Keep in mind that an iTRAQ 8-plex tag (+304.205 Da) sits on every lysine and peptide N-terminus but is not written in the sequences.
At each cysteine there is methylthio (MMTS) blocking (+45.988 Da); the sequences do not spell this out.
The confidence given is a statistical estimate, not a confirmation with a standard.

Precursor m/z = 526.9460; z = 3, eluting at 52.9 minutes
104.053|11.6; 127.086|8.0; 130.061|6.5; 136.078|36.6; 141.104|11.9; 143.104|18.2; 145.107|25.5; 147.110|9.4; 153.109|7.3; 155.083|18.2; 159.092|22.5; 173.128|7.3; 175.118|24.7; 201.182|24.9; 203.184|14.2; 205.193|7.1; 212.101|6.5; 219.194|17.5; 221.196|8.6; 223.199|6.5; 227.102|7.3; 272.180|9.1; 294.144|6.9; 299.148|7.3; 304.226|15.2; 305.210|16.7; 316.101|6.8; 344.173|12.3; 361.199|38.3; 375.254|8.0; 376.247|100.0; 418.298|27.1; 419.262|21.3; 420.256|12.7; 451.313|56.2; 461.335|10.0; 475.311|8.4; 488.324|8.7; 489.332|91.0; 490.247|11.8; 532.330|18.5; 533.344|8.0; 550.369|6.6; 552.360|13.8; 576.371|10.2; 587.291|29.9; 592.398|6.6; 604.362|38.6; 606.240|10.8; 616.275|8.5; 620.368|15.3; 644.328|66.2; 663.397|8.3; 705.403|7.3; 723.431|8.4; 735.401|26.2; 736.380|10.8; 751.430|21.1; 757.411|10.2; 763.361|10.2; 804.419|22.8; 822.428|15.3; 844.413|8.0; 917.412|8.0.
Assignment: ALMDSLGPEWR
Reliability: 99%
PTMs: only the fixed ones; Chemical formula: C63[13C]7H111N18[15N]O20S; Precursor mass error: -1.1 ppm; Share of listed intensity explained: 48%; Bonds covered: 10 of 10; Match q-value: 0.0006; Protein match: Mitochondrial import receptor subunit TOM34 (TOMM34, Q15785); Residues: 131-141; Residues the ladder does not order: none
Assigned peaks: {"Imm-M": 104.053, "internal-GP-CO": 127.086, "internal-GP": 155.083, "Imm-W": 159.092, "y(1)": 175.118, "internal-PE": 227.102, "whole tag": 305.210, "y(2)-NH3": 344.173, "y(2)": 361.199, "b(1)": 376.247, "a(2)": 461.335, "b(2)": 489.332, "y(3)": 490.247, "y(4)": 587.291, "b(3)": 620.368, "y(5)": 644.328, "b(4)": 735.401, "y(6)": 757.411, "b(5)-H2O": 804.419, "b(5)": 822.428}

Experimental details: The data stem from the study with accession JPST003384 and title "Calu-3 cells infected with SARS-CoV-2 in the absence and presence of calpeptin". The specimen is from Homo sapiens. Experimental condition: strain: Calu-3; material: cells. Enzyme used for proteolysis: trypsin. Recorded on TripleTOF 5600.